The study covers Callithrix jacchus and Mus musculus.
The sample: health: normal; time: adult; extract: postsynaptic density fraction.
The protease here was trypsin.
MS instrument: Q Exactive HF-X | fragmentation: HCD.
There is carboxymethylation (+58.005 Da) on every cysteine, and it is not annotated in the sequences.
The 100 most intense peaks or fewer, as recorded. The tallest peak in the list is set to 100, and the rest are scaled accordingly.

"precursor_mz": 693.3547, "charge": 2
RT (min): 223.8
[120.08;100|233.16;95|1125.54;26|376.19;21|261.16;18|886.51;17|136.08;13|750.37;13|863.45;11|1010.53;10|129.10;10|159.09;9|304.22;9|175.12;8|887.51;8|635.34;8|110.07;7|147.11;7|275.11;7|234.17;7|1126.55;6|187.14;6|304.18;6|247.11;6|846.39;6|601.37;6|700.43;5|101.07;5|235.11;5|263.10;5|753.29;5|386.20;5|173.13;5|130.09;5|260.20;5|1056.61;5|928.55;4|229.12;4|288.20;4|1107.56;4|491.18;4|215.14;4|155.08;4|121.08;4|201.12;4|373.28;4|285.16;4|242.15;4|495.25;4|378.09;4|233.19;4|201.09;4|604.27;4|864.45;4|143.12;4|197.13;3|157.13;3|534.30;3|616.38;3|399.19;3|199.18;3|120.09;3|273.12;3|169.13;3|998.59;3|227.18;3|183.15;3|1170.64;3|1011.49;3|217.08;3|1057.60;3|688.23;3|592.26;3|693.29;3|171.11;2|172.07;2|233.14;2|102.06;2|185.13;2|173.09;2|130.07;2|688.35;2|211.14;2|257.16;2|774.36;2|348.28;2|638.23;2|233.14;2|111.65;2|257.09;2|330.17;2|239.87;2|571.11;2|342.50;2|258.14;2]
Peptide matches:
  FIDFIDTCLIK | 99%
Modified residues: only the fixed ones
Share of listed intensity explained: 61%
Backbone bonds with an ion: 9 of 10
Observed mass: 1384.695 Da
Order not shown by the fragments: F1-I2
Labelled peaks:
- immonium F, 120.08
- immonium F+i, 121.08
- y1-18, 129.10
- y1-17, 130.09
- y1, 147.11
- int(LI-28), 199.18
- int(ID-28), 201.12
- int(DT), 217.08
- int(LI), 227.18
- int(ID), 229.12
- a2, 233.16
- a2+i, 234.17
- int(DF-28), 235.11
- int(CL-28), 247.11
- y2, 260.20
- b2, 261.16
- int(DF), 263.10
- int(CL), 275.11
- y3, 373.28
- b3, 376.19
- int(DTC), 378.09
- int(IDTC), 491.18
- y4, 534.30
- y5, 635.34
- y6, 750.37
- y7, 863.45
- y7+i, 864.45
- y8, 1010.53
- y9-18, 1107.56
- y9, 1125.54
- y9+i, 1126.55
Likely co-fragmented peptide: LTNGIWVLAELR/2 at m/z 692.90, with y1 175.12, b2 215.14, y2 288.20, b4 386.20, y5 601.37, y6 700.43, y7 886.51